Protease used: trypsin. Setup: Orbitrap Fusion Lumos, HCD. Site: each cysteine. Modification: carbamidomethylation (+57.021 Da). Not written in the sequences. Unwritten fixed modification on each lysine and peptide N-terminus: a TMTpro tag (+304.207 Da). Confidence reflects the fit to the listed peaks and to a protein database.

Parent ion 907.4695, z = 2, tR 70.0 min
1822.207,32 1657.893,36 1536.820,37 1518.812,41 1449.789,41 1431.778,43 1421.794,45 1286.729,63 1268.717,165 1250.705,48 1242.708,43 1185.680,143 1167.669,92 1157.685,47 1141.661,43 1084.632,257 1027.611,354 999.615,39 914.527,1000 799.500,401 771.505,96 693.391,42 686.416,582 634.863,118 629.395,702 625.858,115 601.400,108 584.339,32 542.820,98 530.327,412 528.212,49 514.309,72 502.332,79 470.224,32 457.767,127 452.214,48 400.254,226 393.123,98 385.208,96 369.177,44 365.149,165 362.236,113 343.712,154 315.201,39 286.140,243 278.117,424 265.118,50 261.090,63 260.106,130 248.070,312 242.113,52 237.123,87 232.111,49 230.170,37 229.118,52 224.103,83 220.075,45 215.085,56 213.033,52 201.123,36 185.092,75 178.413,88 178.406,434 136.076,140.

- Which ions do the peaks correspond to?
  278.117,y2
365.149,y3
528.212,y4
362.236,b1
530.327,b3
629.395,b4
686.416,b5
799.500,b6
914.527,b7
1027.611,b8
1084.632,b9
1185.680,b10
1286.729,b11
1449.789,b12
1536.820,b13
260.106,y2-18
1167.669,b10-18
1268.717,b11-18
1431.778,b12-18
1518.812,b13-18
502.332,a3
601.400,a4
771.505,a6
999.615,a8
1157.685,a10
1421.794,a12
201.123,int ID-28
220.075,int SC-28
229.118,int ID
237.123,int TY-28
248.070,int SC
265.118,int TY
286.140,int GID
385.208,int VGID
136.076,immonium Y

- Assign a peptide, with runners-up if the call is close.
  GPAVGIDLGTTYSCV 99%

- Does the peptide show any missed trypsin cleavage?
  None present.

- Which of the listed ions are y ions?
  y2, y3 and y4.

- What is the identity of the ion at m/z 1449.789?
  The peak at m/z 1449.789 comes from b12, that is, the first 12 residues (GPAVGIDLGTTY), charge 1+.